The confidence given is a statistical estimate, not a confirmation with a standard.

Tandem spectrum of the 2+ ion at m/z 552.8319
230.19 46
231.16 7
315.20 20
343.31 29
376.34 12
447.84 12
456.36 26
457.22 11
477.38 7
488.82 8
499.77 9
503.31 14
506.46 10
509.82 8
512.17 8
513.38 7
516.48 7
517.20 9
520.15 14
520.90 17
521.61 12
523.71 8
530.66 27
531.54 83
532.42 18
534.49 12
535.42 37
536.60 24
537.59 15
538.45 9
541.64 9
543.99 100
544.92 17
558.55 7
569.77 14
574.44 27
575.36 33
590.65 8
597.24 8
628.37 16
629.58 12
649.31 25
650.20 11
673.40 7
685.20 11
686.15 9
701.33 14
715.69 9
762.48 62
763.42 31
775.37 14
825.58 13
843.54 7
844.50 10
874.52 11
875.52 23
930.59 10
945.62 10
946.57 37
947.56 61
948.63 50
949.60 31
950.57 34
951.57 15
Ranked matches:
  [TMT6plex]-ILTASQSR: 98%
Modified residues: a TMT 6/10/11-plex tag on the N-terminus | Formula: C44[13C]4H86N13[15N]O15 | Mass error: -0.8 ppm | Intensity explained: 29% | Backbone bonds with an ion: 5 of 7 | Neutral mass: 1103.649 Da | Residues whose order the peaks leave open: T3-A4, S5-Q6
Fragment ions:
543.99 parent-H2O²⁺
762.48 y7
763.42 y7 13C
343.31 b1
456.36 b2
649.31 y6
315.20 a1
628.37 b4
825.58 b6-H2O
457.22 b2 13C
650.20 y6 13C
930.59 b7
843.54 b6
477.38 y4

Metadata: Source species: Homo sapiens. Protein digestion was performed with trypsin. The peptide ions were fragmented by CID; the mass spectrometer was Orbitrap Fusion. The fragment scans are low resolution (about ±0.5 m/z).